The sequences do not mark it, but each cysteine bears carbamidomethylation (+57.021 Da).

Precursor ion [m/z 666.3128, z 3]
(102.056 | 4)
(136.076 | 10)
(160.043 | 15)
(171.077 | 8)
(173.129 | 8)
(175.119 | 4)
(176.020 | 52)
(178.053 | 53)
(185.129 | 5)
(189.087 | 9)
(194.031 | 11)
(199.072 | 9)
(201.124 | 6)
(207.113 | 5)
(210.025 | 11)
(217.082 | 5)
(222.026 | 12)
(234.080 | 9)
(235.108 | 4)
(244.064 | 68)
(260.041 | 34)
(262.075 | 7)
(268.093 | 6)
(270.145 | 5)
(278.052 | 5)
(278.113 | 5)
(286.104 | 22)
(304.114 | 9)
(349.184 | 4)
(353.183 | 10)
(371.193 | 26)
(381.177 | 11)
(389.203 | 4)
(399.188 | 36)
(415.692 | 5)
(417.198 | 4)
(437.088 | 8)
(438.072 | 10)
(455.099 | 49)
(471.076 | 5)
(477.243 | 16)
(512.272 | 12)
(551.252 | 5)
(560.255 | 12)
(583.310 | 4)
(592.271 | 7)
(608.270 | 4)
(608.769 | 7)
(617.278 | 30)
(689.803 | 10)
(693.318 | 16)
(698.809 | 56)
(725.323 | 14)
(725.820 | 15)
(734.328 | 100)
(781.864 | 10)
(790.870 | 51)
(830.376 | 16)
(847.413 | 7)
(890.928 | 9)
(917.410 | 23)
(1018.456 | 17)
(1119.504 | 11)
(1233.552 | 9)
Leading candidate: ESSLLAYNTTSHTDQSSR (very strong)
PTMs: none; Formula: C81H129N25O34; Calculated mass: 1995.9134 Da; Precursor error: +1.6 ppm; Backbone bonds with an ion: 15 of 17; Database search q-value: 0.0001; Protein match: Friend leukemia integration 1 transcription factor (FLI1, Q01543); Residues: 196-213; Neutral mass: 1995.917 Da; Order not fixed by the main ion series: E1-S2
Assigned peaks: 102.056 a1 | 136.076 immonium Y | 173.129 int(SL-CO) | 175.119 y1 | 185.129 int(LA) | 189.087 a2 | 199.072 b2-H2O | 201.124 int(SL) | 207.113 int(AY-CO) | 217.082 b2 | 235.108 int(AY) | 278.113 int(YN) | 286.104 b3-H2O | 304.114 b3 | 349.184 y3 | 389.203 a4 | 399.188 b4-H2O | 415.692 y7++ | 417.198 b4 | 477.243 y4 | 512.272 b5-H2O | 551.252 y10-H2O++ | 560.255 y10++ | 583.310 b6-H2O | 592.271 y5 | 608.270 y11-H2O++ | 608.769 y11-NH3++ | 617.278 y11++ | 689.803 y12-H2O++ | 693.318 y6 | 698.809 y12++ | 725.323 y13-H2O++ | 725.820 y13-NH3++ | 734.328 y13++ | 781.864 y14-H2O++ | 790.870 y14++ | 830.376 y7 | 847.413 y15++ | 890.928 y16++ | 917.410 y8 | 1018.456 y9 | 1119.504 y10 | 1233.552 y11

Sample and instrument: Organism(s): Homo sapiens. Peptides were produced with trypsin as the protease. For these spectra the fragmentation method was HCD.